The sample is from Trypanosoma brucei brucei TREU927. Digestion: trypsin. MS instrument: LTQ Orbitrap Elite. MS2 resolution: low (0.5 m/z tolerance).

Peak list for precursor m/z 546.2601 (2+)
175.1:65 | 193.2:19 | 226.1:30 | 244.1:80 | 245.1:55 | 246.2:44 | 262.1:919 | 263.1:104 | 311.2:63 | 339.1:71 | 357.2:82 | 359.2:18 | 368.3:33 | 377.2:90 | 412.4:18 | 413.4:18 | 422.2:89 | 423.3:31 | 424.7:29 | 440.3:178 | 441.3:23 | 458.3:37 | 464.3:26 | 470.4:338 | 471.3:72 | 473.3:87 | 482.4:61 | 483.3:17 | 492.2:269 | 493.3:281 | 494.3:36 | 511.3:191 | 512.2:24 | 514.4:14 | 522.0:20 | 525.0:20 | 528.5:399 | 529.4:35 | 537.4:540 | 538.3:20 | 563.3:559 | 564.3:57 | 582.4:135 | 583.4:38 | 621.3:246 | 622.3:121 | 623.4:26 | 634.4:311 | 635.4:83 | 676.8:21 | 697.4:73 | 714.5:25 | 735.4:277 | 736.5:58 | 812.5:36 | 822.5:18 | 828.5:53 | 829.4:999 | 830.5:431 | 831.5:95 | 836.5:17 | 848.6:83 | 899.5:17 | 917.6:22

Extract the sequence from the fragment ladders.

With m/z 546.2601 and charge 2+, the precursor has a neutral mass of 1090.506 Da.

Start at 19.018 (water plus a proton) and follow the y series from the C-terminus:
y1 175.1: +156.1 = R
y2 246.2: +71.1 = A
y3 377.2: +131.0 = M
y4 492.2: +115.0 = D
y5 563.3: +71.1 = A
y6 634.4: +71.1 = A
y7 735.4: +101.0 = T
y8 848.6: +113.2 = L/I
From the last y ion to the whole peptide (MH+): 242.9 = a mass that would fit D + K/Q, or E + N, or G + W, or R + S

The b series is read from the N-terminus and starts from a proton (1.007):
b2 244.1: +243.1 = a mass that would fit D + K/Q, or E + N, or G + W, or R + S
b3 357.2: +113.1 = L/I
b4 458.3: +101.1 = T

Partial sequence: <243.1>LTAADMAR. L is written for L/I.

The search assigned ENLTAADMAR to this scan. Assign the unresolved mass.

243.1 = EN (calculated 243.086)
Total: 1090.508 Da calculated, 1090.506 Da from the precursor.

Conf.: very high, 99%
Annotated peaks: y1 = 175.1, y2 = 246.2, y3 = 377.2, y4 = 492.2, y5 = 563.3, y6 = 634.4, y7 = 735.4, y7 2+ = 368.3, y8 = 848.6, b2 = 244.1, b3 = 357.2, b4 = 458.3, y3-H2O = 359.2, b2-H2O = 226.1, b3-H2O = 339.1, b4-H2O = 440.3, b5-H2O = 511.3, b6-H2O = 582.4, b7-H2O = 697.4, b8-H2O = 828.5, prec-H2O 2+ = 537.4, y5 13C = 564.3, y6 13C = 635.4, y7 13C = 736.5